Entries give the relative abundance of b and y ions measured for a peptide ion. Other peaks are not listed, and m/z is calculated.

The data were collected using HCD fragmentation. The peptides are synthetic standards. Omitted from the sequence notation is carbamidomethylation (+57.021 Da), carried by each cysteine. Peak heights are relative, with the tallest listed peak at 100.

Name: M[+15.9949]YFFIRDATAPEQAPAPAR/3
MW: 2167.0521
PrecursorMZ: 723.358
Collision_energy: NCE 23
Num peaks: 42
175.119 1 y1
256.153 11 y5^2
291.672 2 y6^2
311.106 11 b2
343.209 5 y3
355.701 2 y7^2
414.246 2 y4
437.718 1 b6^2
458.174 10 b3
468.749 100 y9^2
495.231 2 b7^2
504.267 15 y10^2
511.299 83 y5
530.750 6 b8^2
581.273 14 b9^2
582.336 22 y6
605.243 2 b4
616.792 10 b10^2
665.318 3 b11^2
710.394 20 y7
718.327 3 b5
725.873 6 y14^2
729.840 4 b12^2
782.416 6 y15^2
793.869 8 b13^2
829.388 26 b14^2
839.437 7 y8
855.950 17 y16^2
874.428 1 b6
913.433 1 b16^2
929.484 24 y17^2
936.490 50 y9
989.455 1 b7
997.477 1 b18^2
1007.527 4 y10
1011.016 3 y18^2
1060.492 4 b8
1108.575 2 y11
1161.540 11 b9
1232.577 66 b10
1458.672 4 b12
1657.768 3 b14

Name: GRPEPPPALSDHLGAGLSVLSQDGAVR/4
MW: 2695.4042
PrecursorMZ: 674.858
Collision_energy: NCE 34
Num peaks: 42
175.119 21 y1
274.187 7 y2
311.183 8 b3
317.669 10 b6^2
323.169 3 y6^2
345.224 2 y3
366.195 2 b7^2
366.685 5 y7^2
401.714 6 b8^2
402.246 52 y4
423.227 5 y8^2
458.256 3 b9^2
475.581 1 b14^3
499.260 3 b15^3
517.273 43 y5
518.267 14 b16^3
537.278 15 b5
559.285 3 b11^2
584.972 4 b18^3
627.815 19 b12^2
634.331 4 b6
645.331 33 y6
684.357 20 b13^2
712.868 14 b14^2
731.383 1 b7
732.363 100 y7
748.386 22 b15^2
776.897 44 b16^2
790.431 2 y16^2
802.421 6 b8
828.434 4 y25^3
833.439 34 b17^2
845.448 37 y8
876.955 42 b18^2
915.505 3 b9
926.489 15 b19^2
944.516 4 y9
983.031 2 b20^2
983.521 3 y20^2
1031.548 2 y10
1117.564 8 b11
1254.623 2 b12

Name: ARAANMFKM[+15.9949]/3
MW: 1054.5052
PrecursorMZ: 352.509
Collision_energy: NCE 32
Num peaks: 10
166.053 35 y1
221.112 2 y3^2
228.146 29 b2
294.148 62 y2
299.183 34 b3
370.220 53 b4
441.217 46 y3
484.263 100 b5
572.257 4 y4
615.303 4 b6

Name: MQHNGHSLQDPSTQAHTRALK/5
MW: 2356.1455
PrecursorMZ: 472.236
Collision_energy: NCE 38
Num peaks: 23
147.113 90 y1
244.171 15 y4^2
260.106 37 b2
260.197 19 y2
331.234 19 y3
353.148 56 b6^2
363.224 43 y6^2
396.664 77 b7^2
397.165 63 b3
398.743 32 y7^2
403.895 14 y11^3
453.206 40 b8^2
462.772 20 y8^2
513.296 66 y9^2
517.235 34 b9^2
556.812 70 y10^2
574.749 100 b10^2
588.383 86 y5
605.339 37 y11^2
705.289 17 b6
725.442 76 y6
796.479 85 y7
924.537 21 y8

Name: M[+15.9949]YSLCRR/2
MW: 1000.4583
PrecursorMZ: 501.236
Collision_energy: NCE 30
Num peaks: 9
175.119 100 y1
302.671 9 y4^2
311.106 30 b2
346.187 29 y5^2
398.138 11 b3
427.719 50 y6^2
491.251 10 y3
691.367 33 y5
827.354 9 b6

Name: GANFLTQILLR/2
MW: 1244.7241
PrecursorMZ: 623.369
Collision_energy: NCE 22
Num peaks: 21
129.066 4 b2
175.119 24 y1
243.109 24 b3
288.203 34 y2
390.177 33 b4
401.287 25 y3
502.319 3 y8^2
503.261 36 b5
514.371 18 y4
559.340 20 y9^2
594.859 1 y10^2
604.309 9 b6
642.430 27 y5
732.367 5 b7
743.477 100 y6
845.452 9 b8
856.561 64 y7
958.536 15 b9
1003.630 18 y8
1071.620 8 b10
1117.673 2 y9

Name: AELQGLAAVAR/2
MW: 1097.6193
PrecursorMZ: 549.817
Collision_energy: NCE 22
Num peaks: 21
175.119 3 y1
201.087 37 b2
246.156 13 y2
314.171 27 b3
345.224 9 y3
393.235 13 y8^2
416.262 22 y4
442.230 20 b4
449.777 63 y9^2
487.299 47 y5
499.251 6 b5
514.298 4 y10^2
600.383 13 y6
612.335 13 b6
657.404 100 y7
683.372 7 b7
754.409 4 b8
785.463 43 y8
853.478 5 b9
898.547 20 y9
924.515 2 b10

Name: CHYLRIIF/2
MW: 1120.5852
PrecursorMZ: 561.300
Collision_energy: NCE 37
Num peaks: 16
166.086 10 y1
279.170 4 y2
298.097 64 b2
365.676 54 b5^2
422.218 9 b6^2
461.160 14 b3
478.760 2 b7^2
481.285 15 y7^2
548.355 12 y4
574.244 3 b4
661.440 39 y5
730.345 13 b5
824.503 100 y6
843.429 5 b6
956.513 1 b7
961.562 6 y7

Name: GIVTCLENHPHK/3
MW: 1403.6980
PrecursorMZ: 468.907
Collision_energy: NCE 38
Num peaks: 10
147.113 69 y1
171.113 64 b2
284.172 43 y2
381.224 100 y3
517.745 19 y8^2
568.269 21 y9^2
632.326 19 y5
761.369 38 y6
874.453 58 y7
1034.484 23 y8

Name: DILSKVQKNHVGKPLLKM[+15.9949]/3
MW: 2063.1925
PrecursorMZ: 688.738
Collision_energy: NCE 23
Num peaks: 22
166.053 43 y1
229.118 26 b2
294.148 15 y2
342.202 20 b3
429.234 10 b4
451.281 7 y8^2
519.810 13 y9^2
576.832 13 y10^2
582.330 28 b10^2
617.369 25 y5
631.864 100 b11^2
640.879 9 y11^2
704.908 12 y12^2
724.423 37 b13^2
754.443 35 y13^2
802.486 59 y7
818.490 16 y14^2
862.006 48 y15^2
886.033 28 b16^2
901.554 13 y8
918.548 35 y16^2
950.081 37 b17^2